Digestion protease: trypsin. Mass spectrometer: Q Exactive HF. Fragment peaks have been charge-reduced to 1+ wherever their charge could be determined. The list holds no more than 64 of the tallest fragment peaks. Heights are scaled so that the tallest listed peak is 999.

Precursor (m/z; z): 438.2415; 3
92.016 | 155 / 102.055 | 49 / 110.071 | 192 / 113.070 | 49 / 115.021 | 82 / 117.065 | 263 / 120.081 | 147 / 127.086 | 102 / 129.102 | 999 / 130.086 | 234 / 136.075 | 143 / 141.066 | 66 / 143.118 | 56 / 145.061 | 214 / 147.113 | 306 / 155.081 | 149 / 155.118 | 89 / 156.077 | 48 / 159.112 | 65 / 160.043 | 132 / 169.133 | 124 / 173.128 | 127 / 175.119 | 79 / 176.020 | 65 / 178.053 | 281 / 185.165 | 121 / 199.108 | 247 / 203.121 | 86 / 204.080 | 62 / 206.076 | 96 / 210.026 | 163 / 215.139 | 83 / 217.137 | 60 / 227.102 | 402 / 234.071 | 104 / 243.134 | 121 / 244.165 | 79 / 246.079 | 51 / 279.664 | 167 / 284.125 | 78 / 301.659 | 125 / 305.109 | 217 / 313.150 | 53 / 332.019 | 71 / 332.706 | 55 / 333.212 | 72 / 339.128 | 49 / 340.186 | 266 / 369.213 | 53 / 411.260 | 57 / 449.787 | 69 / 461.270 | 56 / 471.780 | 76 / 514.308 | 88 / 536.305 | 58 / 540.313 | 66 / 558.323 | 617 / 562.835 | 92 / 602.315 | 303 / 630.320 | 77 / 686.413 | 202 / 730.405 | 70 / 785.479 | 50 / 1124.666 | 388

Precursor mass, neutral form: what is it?
1311.703 Da = 3 × (m/z − 1.00728).

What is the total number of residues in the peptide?
A total of 13 residues.

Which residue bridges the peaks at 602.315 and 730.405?
The peaks are 128.090 apart, matching lysine (K) with residue mass 128.095.

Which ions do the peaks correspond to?
147.113 [y1 +K], 333.212 [y3 +SV], 602.315 [y6 +PGD], 301.659 [y6^2], 730.405 [y7 +K], 471.780 [y9^2 +LV], 536.305 [y10^2 +E], 145.061 [b2 +SG], 129.102 [y1-H2O], 130.086 [y1-NH3], 117.065 [a2], 102.055 [immonium E]

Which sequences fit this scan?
{"SGPELVKPGDSVK": "almost certain"}

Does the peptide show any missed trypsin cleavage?
Zero missed sites.